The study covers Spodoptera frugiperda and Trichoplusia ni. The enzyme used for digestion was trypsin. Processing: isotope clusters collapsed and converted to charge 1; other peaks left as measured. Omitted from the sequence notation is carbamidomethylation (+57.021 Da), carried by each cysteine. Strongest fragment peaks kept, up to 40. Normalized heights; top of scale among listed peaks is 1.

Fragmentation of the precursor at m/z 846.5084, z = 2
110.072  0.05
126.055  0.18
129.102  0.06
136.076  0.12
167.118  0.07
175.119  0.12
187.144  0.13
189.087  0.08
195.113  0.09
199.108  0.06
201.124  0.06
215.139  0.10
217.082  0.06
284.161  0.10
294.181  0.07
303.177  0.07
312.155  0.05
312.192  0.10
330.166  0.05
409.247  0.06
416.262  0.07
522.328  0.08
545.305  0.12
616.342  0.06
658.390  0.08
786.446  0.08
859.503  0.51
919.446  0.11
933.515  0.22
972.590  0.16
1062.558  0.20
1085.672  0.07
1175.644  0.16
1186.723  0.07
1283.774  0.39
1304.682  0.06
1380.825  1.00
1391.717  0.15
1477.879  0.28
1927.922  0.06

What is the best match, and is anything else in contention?
TLPPPTILPLTIRPY 99%

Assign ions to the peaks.
859.50 is y7, 972.59 is y8, 1085.67 is y9, 1186.72 is y10, 1283.77 is y11, 1380.83 is y12, 1477.88 is y13, 215.14 is b2, 312.19 is b3, 409.25 is b4, 294.18 is b3-H2O, 187.14 is a2, 167.12 is internal-PP-CO, 195.11 is internal-PP, 199.11 is internal-PT, 522.33 is internal-PPTIL, 136.08 is Y immonium

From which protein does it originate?
protein O-GlcNAcase (LOC118270400, A0A9R0D6G3, Spodoptera frugiperda), residues 808 to 822; the same sequence is also encoded elsewhere (other genes: 1).

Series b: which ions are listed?
b2, b3 and b4.